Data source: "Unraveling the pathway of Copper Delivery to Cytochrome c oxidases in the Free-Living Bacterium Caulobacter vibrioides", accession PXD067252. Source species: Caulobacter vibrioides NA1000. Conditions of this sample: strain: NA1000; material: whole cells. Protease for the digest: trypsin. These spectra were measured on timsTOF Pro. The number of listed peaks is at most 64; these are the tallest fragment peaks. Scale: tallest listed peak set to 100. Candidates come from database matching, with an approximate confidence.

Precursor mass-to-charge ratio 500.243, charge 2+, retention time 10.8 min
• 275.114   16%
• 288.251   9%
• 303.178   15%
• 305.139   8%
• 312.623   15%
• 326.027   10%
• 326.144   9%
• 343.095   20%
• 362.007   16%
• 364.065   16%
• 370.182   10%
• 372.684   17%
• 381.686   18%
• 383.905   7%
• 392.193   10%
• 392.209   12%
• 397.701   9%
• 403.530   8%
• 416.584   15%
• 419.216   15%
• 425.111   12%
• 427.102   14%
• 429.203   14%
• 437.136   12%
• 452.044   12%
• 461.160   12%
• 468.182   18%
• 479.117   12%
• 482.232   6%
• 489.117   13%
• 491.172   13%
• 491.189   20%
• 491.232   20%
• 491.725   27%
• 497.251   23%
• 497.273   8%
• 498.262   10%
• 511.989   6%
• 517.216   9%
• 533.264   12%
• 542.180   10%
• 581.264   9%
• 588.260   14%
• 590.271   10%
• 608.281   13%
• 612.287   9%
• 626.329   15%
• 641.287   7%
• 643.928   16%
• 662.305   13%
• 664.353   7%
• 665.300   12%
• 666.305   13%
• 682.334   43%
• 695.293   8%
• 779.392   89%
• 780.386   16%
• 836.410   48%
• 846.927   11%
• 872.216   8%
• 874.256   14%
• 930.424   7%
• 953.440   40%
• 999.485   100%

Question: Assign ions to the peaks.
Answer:
303.178,y2+
497.251,y4+
682.334,y6+
779.392,y7+
836.410,y8+
608.281,y5-NH3+
665.300,y6-NH3+
381.686,y7-NH3++
491.232,precursor-H2O++
491.725,precursor-NH3++

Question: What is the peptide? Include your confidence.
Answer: YGPGQHGQR
Probability correct: 0.98